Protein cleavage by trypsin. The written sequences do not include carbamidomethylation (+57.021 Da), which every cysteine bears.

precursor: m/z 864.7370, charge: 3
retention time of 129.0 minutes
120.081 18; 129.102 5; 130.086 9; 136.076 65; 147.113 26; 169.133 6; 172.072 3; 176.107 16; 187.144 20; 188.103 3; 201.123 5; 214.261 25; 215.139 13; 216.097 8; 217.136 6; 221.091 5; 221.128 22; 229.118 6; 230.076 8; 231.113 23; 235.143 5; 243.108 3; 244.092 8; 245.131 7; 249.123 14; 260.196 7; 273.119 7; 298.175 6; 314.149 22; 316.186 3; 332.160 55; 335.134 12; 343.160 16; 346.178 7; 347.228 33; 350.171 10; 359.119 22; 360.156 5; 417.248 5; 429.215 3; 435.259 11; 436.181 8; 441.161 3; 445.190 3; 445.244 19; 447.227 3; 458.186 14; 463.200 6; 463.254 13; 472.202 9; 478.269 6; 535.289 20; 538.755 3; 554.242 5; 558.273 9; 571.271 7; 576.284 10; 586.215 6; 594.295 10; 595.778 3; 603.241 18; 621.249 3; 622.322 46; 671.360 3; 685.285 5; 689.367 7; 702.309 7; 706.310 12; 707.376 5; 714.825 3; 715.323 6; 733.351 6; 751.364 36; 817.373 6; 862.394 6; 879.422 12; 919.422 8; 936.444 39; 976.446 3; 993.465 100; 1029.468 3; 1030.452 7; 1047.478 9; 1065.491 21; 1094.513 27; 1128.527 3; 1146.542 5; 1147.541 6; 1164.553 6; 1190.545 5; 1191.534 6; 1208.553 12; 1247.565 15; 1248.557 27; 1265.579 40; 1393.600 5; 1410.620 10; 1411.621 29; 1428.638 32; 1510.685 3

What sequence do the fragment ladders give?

For the precursor at m/z 864.7370 in charge state 3+, the neutral mass is 2591.189 Da.

The y ladder begins at 19.018 (water plus a proton) and is read from the C-terminus:
y1 147.113: +128.095 = K
y2 260.196: +113.083 = L/I
y3 347.228: +87.032 = S
y4 478.269: +131.041 = M
y5 535.289: +57.020 = G
y6 622.322: +87.033 = S
y7 751.364: +129.042 = E
y8 879.422: +128.058 = Q
y? 993.465: +114.043 = possibly N, or G + G
y? 1094.513: +101.048 = T
y? 1208.553: +114.040 = N
y? 1265.579: +57.026 = G
y? 1428.638: +163.059 = Y
Gap from the last y ion to MH+: 1163.56 = an open gap

Take a proton (1.007) as the start and read the b series from the N-terminus:
b2 249.123: +248.116 = a gap that could be F + T
b3 350.171: +101.048 = T
b4 463.254: +113.083 = L/I
b5 594.295: +131.041 = M
b6 707.376: +113.081 = L/I
b8 936.444: +229.068 = a gap that could be D + N
b9 1065.491: +129.047 = E
b10 1164.553: +99.062 = V

That gives {248.116}TLML{229.068}EVYGNT{114.043}QESGMSLK; these steps do not settle the rest. I and L are not distinguished.

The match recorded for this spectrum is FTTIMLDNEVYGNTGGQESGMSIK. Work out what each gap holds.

FT weighs 248.116, for the gap of 248.116.
DN weighs 229.070, for the gap of 229.068.
GG weighs 114.043, for the gap of 114.043.
Calculated mass 2591.188 Da; observed 2591.189 Da.

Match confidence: near certain
Peak identities: 120.081 immonium F | 129.102 y1-H2O | 130.086 y1-NH3 | 136.076 immonium Y | 147.113 y1 | 172.072 internal GN | 187.144 internal TI-CO | 188.103 internal NT-CO | 201.123 internal SI | 215.139 internal TI | 216.097 internal NT | 217.136 internal IM-CO | 221.091 internal YG | 221.128 a2 | 229.118 internal LD | 230.076 internal DN | 231.113 b2-H2O | 243.108 internal GGQ | 244.092 internal NE | 245.131 internal IM | 249.123 b2 | 260.196 y2 | 273.119 internal GNT | 298.175 internal TTI-H2O | 316.186 internal TTI | 332.160 b3-H2O | 335.134 internal YGN | 343.160 internal LDN | 346.178 internal TIM | 347.228 y3 | 350.171 b3 | 359.119 internal DNE | 360.156 internal MLD | 435.259 a4 | 436.181 internal YGNT | 445.244 b4-H2O | 447.227 internal TTIM | 458.186 internal DNEV | 463.254 b4 | 472.202 internal LDNE | 478.269 y4 | 535.289 y5 | 538.755 y11-H2O++ | 576.284 b5-H2O | 594.295 b5 | 595.778 y12-H2O++ | 622.322 y6 | 689.367 b6-H2O | 706.310 y14-NH3++ | 707.376 b6 | 714.825 y14++ | 733.351 y7-H2O | 751.364 y7 | 862.394 y8-NH3 | 879.422 y8 | 919.422 b8-NH3 | 936.444 b8 | 976.446 y10-NH3 | 993.465 y10 | 1047.478 b9-H2O | 1065.491 b9 | 1094.513 y11 | 1146.542 b10-H2O | 1147.541 b10-NH3 | 1164.553 b10 | 1190.545 y12-H2O | 1191.534 y12-NH3 | 1208.553 y12 | 1247.565 y13-H2O | 1248.557 y13-NH3 | 1265.579 y13 | 1410.620 y14-H2O | 1411.621 y14-NH3 | 1428.638 y14 | 1510.685 y15-NH3